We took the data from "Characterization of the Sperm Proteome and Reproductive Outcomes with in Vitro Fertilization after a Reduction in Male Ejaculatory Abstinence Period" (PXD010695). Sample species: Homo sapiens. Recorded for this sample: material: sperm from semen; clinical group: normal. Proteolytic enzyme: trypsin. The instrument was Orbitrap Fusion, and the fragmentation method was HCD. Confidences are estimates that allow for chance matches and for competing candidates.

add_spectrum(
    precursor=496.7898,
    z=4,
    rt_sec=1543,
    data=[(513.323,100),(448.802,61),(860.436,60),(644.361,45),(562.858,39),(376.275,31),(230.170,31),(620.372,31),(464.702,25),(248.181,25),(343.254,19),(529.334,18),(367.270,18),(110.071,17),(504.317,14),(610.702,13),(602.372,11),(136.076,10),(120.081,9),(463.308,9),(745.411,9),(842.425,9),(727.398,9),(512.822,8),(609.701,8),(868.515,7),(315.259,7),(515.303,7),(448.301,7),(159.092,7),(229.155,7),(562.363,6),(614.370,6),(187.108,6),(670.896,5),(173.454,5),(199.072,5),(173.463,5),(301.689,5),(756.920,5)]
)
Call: (tmt)-LWDTDVEYK(tmt)K(tmt) (prob. 99%)
Mods: a TMT 6/10/11-plex tag on the N-terminus, a TMT 6/10/11-plex tag on K9 and a TMT 6/10/11-plex tag on K10
Elemental formula: C84[13C]12H149N16[15N]3O25
Theoretical neutral mass: 1983.1286 Da
Precursor error: +0.8 ppm
Intensity explained: 73%
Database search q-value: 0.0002
Source protein: Transducin beta-like protein 2 (TBL2, Q9Y4P3)
Position in protein: 305-314
Residues the ladder does not order: none
Marked peaks: imm Y (136.08) | imm W (159.09) | whole tag (230.17) | a1 (315.26) | b1 (343.25) | y2++ (367.27) | y1 (376.28) | y3++ (448.80) | y4-H2O++ (504.32) | y4++ (513.32) | b2 (529.33) | y5++ (562.86) | y6++ (620.37) | b3 (644.36) | y7++ (670.90) | b4-H2O (727.40) | b4 (745.41) | b5-H2O (842.43) | b5 (860.44)